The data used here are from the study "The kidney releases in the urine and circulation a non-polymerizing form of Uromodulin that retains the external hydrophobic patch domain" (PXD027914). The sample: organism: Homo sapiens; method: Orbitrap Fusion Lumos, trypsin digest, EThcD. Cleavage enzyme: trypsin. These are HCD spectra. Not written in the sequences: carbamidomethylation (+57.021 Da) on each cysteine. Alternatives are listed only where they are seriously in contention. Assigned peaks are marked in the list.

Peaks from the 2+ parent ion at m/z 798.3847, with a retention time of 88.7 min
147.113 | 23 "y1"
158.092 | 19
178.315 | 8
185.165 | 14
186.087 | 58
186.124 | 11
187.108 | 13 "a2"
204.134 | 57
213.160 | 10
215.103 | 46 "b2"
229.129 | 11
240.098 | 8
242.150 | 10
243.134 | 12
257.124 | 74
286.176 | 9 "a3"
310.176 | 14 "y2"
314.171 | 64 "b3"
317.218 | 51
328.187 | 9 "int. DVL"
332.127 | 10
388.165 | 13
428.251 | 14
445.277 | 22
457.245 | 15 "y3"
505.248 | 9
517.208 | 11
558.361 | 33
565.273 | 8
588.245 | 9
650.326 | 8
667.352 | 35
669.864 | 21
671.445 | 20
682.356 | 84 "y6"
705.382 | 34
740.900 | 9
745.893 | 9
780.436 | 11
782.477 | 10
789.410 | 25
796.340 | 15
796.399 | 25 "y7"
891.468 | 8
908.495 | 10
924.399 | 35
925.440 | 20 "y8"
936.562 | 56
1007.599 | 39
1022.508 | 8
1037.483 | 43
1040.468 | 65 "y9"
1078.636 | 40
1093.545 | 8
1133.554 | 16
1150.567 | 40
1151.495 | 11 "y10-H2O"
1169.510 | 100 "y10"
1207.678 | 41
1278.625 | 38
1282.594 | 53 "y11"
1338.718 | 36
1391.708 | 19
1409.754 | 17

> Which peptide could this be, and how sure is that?
1. VDVLEDENPGAFYK (confident)
Probable second peptide in the scan: NAAMEAAHQILQLGK, charge 2, m/z 797.92; its peaks: b2 = 186.087; y2 = 204.134; b3 = 257.124; y3 = 317.218; b4 = 388.165; y4 = 445.277; b5 = 517.208; y5 = 558.361; b6 = 588.245; y6 = 671.445; b8 = 796.340; b9 = 924.399; y8 = 936.562; y9 = 1007.599; b10 = 1037.483; y10 = 1078.636; b11 = 1150.567; y11 = 1207.678; b12 = 1278.625; y12 = 1338.718; b13 = 1391.708; y13 = 1409.754